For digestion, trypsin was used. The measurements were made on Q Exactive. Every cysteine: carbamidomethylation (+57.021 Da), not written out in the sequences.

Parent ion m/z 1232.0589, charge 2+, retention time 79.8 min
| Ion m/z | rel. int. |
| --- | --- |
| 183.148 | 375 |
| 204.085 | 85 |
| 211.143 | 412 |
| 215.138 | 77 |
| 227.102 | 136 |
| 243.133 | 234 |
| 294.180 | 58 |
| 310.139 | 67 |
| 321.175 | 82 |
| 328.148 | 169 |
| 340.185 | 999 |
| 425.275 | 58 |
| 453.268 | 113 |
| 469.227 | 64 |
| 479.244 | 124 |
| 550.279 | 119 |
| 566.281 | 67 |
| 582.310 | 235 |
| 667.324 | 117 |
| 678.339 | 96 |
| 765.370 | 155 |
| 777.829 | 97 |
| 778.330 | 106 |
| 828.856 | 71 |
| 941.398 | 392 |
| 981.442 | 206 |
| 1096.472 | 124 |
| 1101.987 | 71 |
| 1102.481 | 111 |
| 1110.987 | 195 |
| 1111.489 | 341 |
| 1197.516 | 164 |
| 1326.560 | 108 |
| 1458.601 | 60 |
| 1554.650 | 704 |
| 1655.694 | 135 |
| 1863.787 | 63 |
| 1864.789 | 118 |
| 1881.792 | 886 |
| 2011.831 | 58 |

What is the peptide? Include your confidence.
LEPLEPETPMETDSESGAASASSK (confidence 0.99)

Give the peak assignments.
340.19 b3 | 1881.79 y19 | 1554.65 y16 | 211.14 internal PL | 941.40 y19++ | 183.15 internal PL-CO | 1111.49 y22++ M+1 | 582.31 b5 | 243.13 b2 | 981.44 y11 | 1110.99 y22++ | 328.15 internal PET | 1197.52 y13 | 765.37 y9 | 227.10 internal EP | 1655.69 y17 | 1096.47 y12 | 479.24 y5 | 550.28 y6 | 1864.79 y19-H2O M+1 | 667.32 internal PLEPET | 453.27 b4 | 1102.48 y22-NH3++ | 1326.56 y14 | 778.33 y16++ M+1 | 777.83 y16++ | 678.34 y8 | 321.18 y3 | 215.14 a2 | 1101.99 y22-H2O++ | 566.28 internal PLEPE | 310.14 internal PET-H2O | 469.23 internal EPLE | 1863.79 y19-H2O | 425.28 a4

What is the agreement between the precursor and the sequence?
Expected m/z 1232.0576; deviation +1.1 ppm.